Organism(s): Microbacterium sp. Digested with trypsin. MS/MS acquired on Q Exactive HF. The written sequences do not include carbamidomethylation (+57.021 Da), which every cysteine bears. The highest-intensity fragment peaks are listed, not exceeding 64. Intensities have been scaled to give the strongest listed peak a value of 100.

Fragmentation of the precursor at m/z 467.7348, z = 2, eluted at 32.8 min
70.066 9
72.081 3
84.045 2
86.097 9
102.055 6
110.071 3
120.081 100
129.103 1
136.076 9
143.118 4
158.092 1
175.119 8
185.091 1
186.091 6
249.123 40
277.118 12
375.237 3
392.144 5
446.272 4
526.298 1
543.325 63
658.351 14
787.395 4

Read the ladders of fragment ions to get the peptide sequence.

The neutral mass of the precursor (m/z 467.7348, 2+) is 933.455 Da.

y-ion series, C-terminus onward, starting at 19.018 (water plus a proton):
y1 175.119: +156.101 = R
y3 375.237: +200.118 = a gap consistent with L/I + S, or T + V
y4 446.272: +71.035 = A
y5 543.325: +97.053 = P
y6 658.351: +115.026 = D
y7 787.395: +129.044 = E
From the last y ion to the intact peptide (MH+): 147.07 = F

b series, N-terminal end first, starting from the mass of a proton (1.007):
b2 277.118: +276.111 = a gap consistent with E + F
b3 392.144: +115.026 = D

These singly charged ions give only part of the sequence: FEDPA{200.118}R.

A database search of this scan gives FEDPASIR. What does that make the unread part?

- SI: calculated 200.116, observed 200.118
Calculated mass 933.456 Da; observed 933.455 Da.

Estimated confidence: firm
Fragment matches: 70.066 immonium P | 84.045 immonium E-H2O | 86.097 immonium L/I | 102.055 immonium E | 120.081 immonium F | 158.092 y1-NH3 | 175.119 y1 | 249.123 a2 | 277.118 b2 | 375.237 y3 | 392.144 b3 | 446.272 y4 | 526.298 y5-NH3 | 543.325 y5 | 658.351 y6 | 787.395 y7